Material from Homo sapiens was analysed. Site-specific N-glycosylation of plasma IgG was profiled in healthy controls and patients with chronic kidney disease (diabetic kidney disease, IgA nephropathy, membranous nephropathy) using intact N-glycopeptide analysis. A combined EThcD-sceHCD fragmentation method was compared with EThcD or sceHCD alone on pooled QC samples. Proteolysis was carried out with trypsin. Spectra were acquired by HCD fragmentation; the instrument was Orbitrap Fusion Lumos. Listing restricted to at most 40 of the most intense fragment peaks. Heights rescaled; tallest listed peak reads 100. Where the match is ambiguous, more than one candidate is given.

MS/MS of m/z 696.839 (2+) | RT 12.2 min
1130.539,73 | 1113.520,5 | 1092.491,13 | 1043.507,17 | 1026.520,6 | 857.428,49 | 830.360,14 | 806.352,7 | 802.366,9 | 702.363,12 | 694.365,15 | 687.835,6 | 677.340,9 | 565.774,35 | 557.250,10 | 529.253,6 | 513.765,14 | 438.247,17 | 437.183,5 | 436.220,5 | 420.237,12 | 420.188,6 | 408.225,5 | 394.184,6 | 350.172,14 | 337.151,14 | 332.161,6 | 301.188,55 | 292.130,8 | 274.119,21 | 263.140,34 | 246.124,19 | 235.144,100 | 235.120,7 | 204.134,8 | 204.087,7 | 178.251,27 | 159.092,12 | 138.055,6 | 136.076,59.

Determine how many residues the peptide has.
Number of residues: 11.

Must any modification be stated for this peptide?
No, none.

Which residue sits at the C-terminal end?
K, that is, lysine.

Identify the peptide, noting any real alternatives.
1) YVSWYQQHPGK (0.99)

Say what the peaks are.
immonium Y 136.076
immonium W 159.092
y2 204.134
int. HP 235.120
a2 235.144
int. SW-CO 246.124
b2 263.140
int. SW 274.119
int. YQ 292.130
y3 301.188
b3-H2O 332.161
b3 350.172
int. QQH 394.184
int. YQQ 420.188
y4-H2O 420.237
int. SWY 437.183
y4 438.247
int. YQQH 557.250
y9²⁺ 565.774
y6-NH3 677.340
p-H2O²⁺ 687.835
y6 694.365
y7 857.428
y8 1043.507
b8 1092.491
y9-NH3 1113.520
y9 1130.539

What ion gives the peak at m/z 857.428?
m/z 857.428 is due to y7, that is, the last 7 residues (YQQHPGK), charge 1+.

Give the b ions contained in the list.
b2, b3 and b8.

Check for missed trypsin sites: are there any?
None were missed.

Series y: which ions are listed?
y2, y3, y4, y6, y7, y8 and y9.